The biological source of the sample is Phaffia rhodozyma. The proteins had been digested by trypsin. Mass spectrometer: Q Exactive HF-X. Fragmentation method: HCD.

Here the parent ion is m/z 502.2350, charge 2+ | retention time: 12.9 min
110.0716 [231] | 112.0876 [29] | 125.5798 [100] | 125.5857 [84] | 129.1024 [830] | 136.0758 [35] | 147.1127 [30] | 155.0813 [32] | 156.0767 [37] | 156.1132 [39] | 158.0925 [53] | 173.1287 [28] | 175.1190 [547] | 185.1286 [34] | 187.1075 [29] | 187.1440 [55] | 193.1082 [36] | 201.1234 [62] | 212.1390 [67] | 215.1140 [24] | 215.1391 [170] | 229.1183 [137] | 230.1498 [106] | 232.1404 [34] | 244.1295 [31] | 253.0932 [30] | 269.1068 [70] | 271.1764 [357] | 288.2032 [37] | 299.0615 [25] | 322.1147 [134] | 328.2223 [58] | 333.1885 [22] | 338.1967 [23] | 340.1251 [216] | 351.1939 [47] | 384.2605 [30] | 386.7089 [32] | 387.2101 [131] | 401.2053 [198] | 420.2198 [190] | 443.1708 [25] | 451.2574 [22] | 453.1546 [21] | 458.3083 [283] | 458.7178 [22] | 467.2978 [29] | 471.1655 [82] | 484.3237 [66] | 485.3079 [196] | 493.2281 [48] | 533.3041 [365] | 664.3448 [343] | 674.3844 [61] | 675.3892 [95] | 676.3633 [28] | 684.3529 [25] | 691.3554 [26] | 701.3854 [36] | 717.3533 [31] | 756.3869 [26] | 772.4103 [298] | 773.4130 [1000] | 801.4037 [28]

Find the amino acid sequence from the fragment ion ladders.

The precursor sits at m/z 502.2350 with charge 2+, so the neutral mass is 1002.455 Da.

y series (read from the C-terminus; start 19.018, water plus a proton):
y1 175.1190: +156.1012 = R
y2 232.1404: +57.0214 = G
y3 333.1885: +101.0481 = T
y4 420.2198: +87.0313 = S
y5 533.3041: +113.0843 = L/I
y6 664.3448: +131.0407 = M
y7 801.4037: +137.0589 = H
Subtract the last y ion from the whole peptide (MH+): 202.06 = a gap that may be A + M, or D + S (this step gives no order)

b series, read from the N-terminus, beginning at a proton (1.007):
b ion 340.1251: +339.1178 = a stretch that the mass alone does not identify
b ion 471.1655: +131.0404 = M

Reading, N- to C-terminus: (202.06 Da)HMLSTGR (unresolved stretches are given as masses). Leu and Ile weigh the same, so both are written L.

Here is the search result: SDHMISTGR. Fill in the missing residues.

The gap of 202.06 is SD, calculated 202.059.
Total: 1002.455 Da calculated, 1002.455 Da from the precursor.

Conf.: 99%
Annotation:
m/z 110.0716: imm. H
m/z 112.0876: imm. R-NH3
m/z 158.0925: y1-NH3
m/z 175.1190: y1
m/z 215.1140: y2-NH3
m/z 232.1404: y2
m/z 322.1147: b3-H2O
m/z 333.1885: y3
m/z 340.1251: b3
m/z 401.2053: y7++
m/z 420.2198: y4
m/z 443.1708: a4
m/z 453.1546: b4-H2O
m/z 458.7178: y8++
m/z 471.1655: b4
m/z 493.2281: parent-H2O++
m/z 533.3041: y5
m/z 664.3448: y6
m/z 801.4037: y7